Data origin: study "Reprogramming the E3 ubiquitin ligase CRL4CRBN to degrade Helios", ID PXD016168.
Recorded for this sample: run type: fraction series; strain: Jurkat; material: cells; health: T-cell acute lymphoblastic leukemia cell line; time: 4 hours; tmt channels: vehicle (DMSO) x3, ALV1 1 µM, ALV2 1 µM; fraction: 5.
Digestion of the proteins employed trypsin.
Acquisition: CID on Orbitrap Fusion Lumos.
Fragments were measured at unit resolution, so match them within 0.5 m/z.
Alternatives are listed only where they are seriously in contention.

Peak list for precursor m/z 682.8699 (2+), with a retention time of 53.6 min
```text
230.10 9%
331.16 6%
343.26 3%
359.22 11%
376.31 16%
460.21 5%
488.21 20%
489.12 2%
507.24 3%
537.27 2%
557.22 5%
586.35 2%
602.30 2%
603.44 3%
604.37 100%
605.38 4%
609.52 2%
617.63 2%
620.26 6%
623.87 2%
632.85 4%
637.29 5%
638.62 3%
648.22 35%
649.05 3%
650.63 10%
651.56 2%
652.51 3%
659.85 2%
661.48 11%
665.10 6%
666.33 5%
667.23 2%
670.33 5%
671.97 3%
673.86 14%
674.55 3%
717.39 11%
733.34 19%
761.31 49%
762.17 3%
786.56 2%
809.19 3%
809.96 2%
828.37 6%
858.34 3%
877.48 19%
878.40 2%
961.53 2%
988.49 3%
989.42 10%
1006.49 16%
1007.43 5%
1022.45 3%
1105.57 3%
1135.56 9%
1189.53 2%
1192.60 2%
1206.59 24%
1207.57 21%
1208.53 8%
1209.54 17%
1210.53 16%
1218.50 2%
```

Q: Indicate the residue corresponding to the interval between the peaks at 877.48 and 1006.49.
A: The distance between the peaks is 129.01, which fits the residue mass of glutamate (E), 129.04.

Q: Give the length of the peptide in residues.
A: A total of 7 residues.

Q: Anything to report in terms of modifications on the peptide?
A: Yes. Present: a TMT 6/10/11-plex tag on the N-terminus, carbamidomethylation on C3 and a TMT 6/10/11-plex tag on K7.

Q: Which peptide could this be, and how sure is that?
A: (+229.16)-EEC(+57.02)IPMK(+229.16) 0.99

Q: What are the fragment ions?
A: 331.16 is a(1)+, 359.22 is b(1)+, 376.31 is y(1)+, 460.21 is a(2)+, 488.21 is b(2)+, 489.12 is b(2)+ M+1, 507.24 is y(2)+, 586.35 is y(3)-H2O+, 604.37 is y(3)+, 605.38 is y(3)+ M+1, 620.26 is a(3)+, 648.22 is b(3)+, 649.05 is b(3)+ M+1, 673.86 is p-H2O++, 717.39 is y(4)+, 733.34 is a(4)+, 761.31 is b(4)+, 762.17 is b(4)+ M+1, 858.34 is b(5)+, 877.48 is y(5)+, 878.40 is y(5)+ M+1, 988.49 is y(6)-H2O+, 989.42 is b(6)+, 1006.49 is y(6)+, 1007.43 is y(6)+ M+1

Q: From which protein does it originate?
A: Histone-lysine N-methyltransferase NSD2 (NSD2, O96028), residues 392 to 398.